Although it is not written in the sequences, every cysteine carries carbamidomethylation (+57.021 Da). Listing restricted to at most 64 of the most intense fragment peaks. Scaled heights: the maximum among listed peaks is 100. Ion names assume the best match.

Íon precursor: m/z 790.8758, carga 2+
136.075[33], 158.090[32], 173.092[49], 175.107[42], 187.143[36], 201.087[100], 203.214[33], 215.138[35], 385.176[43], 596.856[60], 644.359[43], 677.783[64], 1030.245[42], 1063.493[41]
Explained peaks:
- 175.107: y2 +GV
- 201.087: b2 +AE
- 1063.493: b9
- 173.092: a2
Suggested sequence: AEIEDWFTAETLGV
How sure: 60%

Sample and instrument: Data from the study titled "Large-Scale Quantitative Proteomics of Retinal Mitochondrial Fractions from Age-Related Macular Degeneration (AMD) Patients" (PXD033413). Organism(s): Homo sapiens. Conditions of this sample: material: retinal pigment epithelium, organelle-enriched fraction; clinical group: early AMD (Minnesota Grading System stage 2). Cleavage enzyme: trypsin. MS/MS acquired on Orbitrap Fusion Lumos.